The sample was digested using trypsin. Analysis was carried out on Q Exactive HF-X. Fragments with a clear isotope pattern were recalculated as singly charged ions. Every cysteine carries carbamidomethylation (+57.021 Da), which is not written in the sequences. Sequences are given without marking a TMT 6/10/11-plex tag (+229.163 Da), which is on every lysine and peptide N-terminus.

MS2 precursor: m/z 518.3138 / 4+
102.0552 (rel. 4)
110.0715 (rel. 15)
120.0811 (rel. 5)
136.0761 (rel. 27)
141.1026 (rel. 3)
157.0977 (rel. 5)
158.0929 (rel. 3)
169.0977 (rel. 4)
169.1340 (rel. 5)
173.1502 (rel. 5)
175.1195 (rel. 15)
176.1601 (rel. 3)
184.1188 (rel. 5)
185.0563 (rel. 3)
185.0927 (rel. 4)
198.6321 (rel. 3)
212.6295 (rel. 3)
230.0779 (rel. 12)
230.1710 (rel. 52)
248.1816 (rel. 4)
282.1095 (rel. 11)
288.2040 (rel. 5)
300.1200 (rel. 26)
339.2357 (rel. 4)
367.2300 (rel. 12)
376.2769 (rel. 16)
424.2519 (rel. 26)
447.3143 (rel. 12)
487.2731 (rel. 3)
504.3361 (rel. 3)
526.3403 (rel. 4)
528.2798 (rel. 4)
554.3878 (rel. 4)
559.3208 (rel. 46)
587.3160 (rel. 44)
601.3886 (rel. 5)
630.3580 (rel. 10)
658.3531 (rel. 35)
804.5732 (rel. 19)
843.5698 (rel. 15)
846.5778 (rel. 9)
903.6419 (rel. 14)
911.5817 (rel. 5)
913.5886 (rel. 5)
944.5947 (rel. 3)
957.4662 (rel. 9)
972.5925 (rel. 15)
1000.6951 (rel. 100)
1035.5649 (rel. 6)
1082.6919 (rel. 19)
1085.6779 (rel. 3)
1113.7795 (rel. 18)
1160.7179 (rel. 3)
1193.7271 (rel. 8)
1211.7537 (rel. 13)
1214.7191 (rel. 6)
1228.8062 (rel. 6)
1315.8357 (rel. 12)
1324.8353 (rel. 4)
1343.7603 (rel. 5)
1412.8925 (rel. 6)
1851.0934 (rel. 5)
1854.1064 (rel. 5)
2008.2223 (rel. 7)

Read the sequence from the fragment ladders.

Taking the precursor at m/z 518.3138 with its charge of 4+, we get a neutral mass of 2069.226 Da.

y ladder as read from the C-terminus, with water plus a proton (19.018) as the base:
y1 376.2769: +357.2591 = K(+229.16)
y2 447.3143: +71.0374 = A
y3 804.5732: +357.2589 = K(+229.16)
y4 903.6419: +99.0687 = V
y5 1000.6951: +97.0532 = P
y6 1113.7795: +113.0844 = L/I
y7 1228.8062: +115.0267 = D
y8 1315.8357: +87.0295 = S
y9 1412.8925: +97.0568 = P
The gap from the last y ion to the whole peptide (MH+) is 657.34, which corresponds to a stretch that the mass alone does not identify

b series, N-terminal end first, starting from the mass of a proton (1.007):
b1 367.2300: +366.2227 = H with the terminal +229.16
b2 424.2519: +57.0219 = G
b3 587.3160: +163.0641 = Y
b4 658.3531: +71.0371 = A
b? 957.4662: +299.1131 = a stretch that the mass alone does not identify

The peptide that matches is HGYAPSDLPVKAK, with a calculated mass of 2069.224 Da. Caveat: nothing in these steps tells L from I.

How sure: 99%
Ions assigned:
110.0715,immonium H
136.0761,immonium Y
141.1026,internal AP-CO
157.0977,internal PS-CO
169.0977,internal AP
184.1188,b1 2+
185.0927,internal PS
212.6295,b2 2+
230.1710,cleaved tag
282.1095,internal PSD-H2O
300.1200,internal PSD
339.2357,a1
367.2300,b1
376.2769,y1
424.2519,b2
447.3143,y2
554.3878,internal PVK
559.3208,a3
587.3160,b3
630.3580,a4
658.3531,b4
804.5732,y3
903.6419,y4
957.4662,b7
1000.6951,y5
1113.7795,y6
1228.8062,y7
1315.8357,y8
1412.8925,y9